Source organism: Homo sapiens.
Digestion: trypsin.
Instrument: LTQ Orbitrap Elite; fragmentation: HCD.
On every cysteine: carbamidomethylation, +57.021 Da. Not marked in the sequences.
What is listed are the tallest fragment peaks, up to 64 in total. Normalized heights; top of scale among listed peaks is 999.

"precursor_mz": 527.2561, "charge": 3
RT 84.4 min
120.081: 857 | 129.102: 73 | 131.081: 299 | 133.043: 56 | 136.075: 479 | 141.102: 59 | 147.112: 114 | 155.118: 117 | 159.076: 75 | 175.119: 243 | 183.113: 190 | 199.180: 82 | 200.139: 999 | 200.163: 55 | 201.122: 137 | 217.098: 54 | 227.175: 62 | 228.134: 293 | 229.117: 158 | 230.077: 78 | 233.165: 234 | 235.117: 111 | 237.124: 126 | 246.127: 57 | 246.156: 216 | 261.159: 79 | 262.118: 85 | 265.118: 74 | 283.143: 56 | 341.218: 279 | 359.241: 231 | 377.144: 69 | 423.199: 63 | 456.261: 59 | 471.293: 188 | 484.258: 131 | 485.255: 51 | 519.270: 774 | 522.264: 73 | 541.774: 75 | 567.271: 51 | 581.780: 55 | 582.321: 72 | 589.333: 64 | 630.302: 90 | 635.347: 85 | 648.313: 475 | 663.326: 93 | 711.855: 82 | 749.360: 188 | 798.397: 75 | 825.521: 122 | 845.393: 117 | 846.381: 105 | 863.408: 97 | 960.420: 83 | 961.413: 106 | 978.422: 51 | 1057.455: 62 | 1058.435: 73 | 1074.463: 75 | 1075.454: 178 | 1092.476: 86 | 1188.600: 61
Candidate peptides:
* NLLFNDNTECLAR - high, 99%
Modified residues: only the fixed ones; Calculated monoisotopic mass: 1578.7460 Da; Precursor mass error: +0.3 ppm; Cleavages seen: 11 of 12; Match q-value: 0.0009; From protein: Lactotransferrin (LTF, P02788); Residues: 659-671; Species: Homo sapiens; Order not fixed by the main ion series: N1-L2
Explained peaks:
120.081 → imm. F
133.043 → imm. C(cam)
175.119 → y1
199.180 → internal LL-28
200.139 → a2
227.175 → internal LL
228.134 → b2
230.077 → internal ND
233.165 → internal LF-28
246.156 → y2
261.159 → internal LF
262.118 → internal FN
341.218 → b3
359.241 → y3
377.144 → internal FND
423.199 → y7-18^2+
519.270 → y4
630.302 → y5-18
648.313 → y5
749.360 → y6
845.393 → y7-18
846.381 → y7-17
863.408 → y7
960.420 → y8-18
961.413 → y8-17
978.422 → y8
1074.463 → y9-18
1075.454 → y9-17
1092.476 → y9